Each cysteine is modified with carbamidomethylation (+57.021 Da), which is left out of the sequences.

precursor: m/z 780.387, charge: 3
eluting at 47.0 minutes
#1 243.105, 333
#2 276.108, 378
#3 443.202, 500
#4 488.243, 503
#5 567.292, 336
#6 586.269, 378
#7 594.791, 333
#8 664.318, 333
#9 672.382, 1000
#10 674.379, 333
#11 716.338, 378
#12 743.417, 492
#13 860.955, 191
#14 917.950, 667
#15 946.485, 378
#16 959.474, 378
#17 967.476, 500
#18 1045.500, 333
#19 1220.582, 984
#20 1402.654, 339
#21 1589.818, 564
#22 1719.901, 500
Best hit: QNYVDLVSSLSSSSEAPSQGKR
Estimated confidence: 90%
Elemental formula: C97H159N29O38; Backbone bonds with an ion: 9 of 21; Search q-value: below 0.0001; Source protein: Enoyl-CoA delta isomerase 2 (Eci2, Q9WUR2); Protein positions: 107-128; Taxon: Mus musculus; Measured neutral mass: 2338.139 Da
Fragment assignments: y6 (672.382), y7 (743.417), y9 (959.474), y11^2 (567.292), y12 (1220.582), y17 (1719.901), y18^2 (917.950), y19^2 (967.476), b2 (243.105), b6-NH3 (716.338)

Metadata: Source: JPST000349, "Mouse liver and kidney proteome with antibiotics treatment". The origin of the sample is Mus musculus. The sample: material: liver. Peptides were produced with trypsin as the protease. Acquisition instrument: TripleTOF 5600.